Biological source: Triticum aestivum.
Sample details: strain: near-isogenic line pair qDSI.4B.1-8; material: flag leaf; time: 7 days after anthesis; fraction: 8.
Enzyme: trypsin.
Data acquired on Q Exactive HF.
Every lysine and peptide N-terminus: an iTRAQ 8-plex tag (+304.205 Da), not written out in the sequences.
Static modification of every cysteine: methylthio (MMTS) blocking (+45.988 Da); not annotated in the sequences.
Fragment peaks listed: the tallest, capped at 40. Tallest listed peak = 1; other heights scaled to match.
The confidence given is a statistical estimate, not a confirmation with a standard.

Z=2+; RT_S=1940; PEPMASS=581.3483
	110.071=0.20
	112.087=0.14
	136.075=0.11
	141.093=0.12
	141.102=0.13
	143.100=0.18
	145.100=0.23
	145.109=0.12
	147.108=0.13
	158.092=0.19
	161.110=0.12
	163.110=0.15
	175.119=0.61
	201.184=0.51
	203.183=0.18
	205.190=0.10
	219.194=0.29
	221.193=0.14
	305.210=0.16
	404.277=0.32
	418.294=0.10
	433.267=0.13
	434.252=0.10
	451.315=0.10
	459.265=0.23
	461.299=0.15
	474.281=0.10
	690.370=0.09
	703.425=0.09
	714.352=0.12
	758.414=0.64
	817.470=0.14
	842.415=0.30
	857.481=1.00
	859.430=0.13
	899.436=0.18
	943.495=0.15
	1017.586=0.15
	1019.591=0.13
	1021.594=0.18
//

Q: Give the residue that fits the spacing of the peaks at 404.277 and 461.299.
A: Between the peaks lies a gap of 57.022, matching glycine (G), for which the residue mass is 57.021.

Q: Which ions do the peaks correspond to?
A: y1 = 175.12, y4 = 459.27, y7 = 758.41, b1 = 404.28, b2 = 461.30, b4 = 703.43, b5 = 817.47, y1-NH3 = 158.09, imm R-NH3 = 112.09, intact tag = 305.21

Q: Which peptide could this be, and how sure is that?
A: VGIENIGR (prob. 0.99)

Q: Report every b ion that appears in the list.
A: b1, b2, b4 and b5.

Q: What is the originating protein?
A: ATP synthase subunit alpha, chloroplastic (atpA, P12112), residues 24 to 31; it is shared, with other genes numbering 11.

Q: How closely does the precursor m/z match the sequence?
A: Since the calculated m/z is 581.3483, the error works out to 0.0 ppm.

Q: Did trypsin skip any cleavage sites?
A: No missed sites.